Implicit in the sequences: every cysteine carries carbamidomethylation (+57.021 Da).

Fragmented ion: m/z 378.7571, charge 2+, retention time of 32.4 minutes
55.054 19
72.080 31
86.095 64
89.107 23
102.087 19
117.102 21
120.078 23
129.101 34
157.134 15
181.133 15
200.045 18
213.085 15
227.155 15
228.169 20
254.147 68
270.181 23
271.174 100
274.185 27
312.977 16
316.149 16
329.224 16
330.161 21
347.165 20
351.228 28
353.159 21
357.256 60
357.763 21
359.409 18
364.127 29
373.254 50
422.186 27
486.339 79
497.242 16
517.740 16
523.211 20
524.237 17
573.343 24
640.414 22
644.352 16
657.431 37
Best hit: AAKIVRV
Probability correct: 40%
Alternatives: AAKLVRV, 40%
Leucine and isoleucine cannot be told apart here.
What each peak is, assuming the first:
55.054 19 unknown
72.080 31 imm(V)
86.095 64 imm(L/I)
89.107 23 unknown
102.087 19 unknown
117.102 21 unknown
120.078 23 unknown
129.101 34 unknown
157.134 15 unknown
181.133 15 unknown
200.045 18 unknown
213.085 15 unknown
227.155 15 unknown
228.169 20 unknown
254.147 68 b3-NH3
270.181 23 unknown
271.174 100 b3
274.185 27 y2
312.977 16 unknown
316.149 16 unknown
329.224 16 unknown
330.161 21 unknown
347.165 20 unknown
351.228 28 unknown
353.159 21 unknown
357.256 60 unknown
357.763 21 unknown
359.409 18 unknown
364.127 29 unknown
373.254 50 y3
422.186 27 unknown
486.339 79 y4
497.242 16 unknown
517.740 16 unknown
523.211 20 unknown
524.237 17 unknown
573.343 24 unknown
640.414 22 unknown
644.352 16 unknown
657.431 37 unknown

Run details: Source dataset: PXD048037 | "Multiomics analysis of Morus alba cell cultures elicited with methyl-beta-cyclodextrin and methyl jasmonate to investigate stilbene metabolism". Source species: Morus alba. The sample: material: suspension culture cells; extract: total protein, phenol extraction, tryptic digest. Digest: trypsin. Data were collected with CID fragmentation on 6550 iFunnel Q-TOF LC/MS.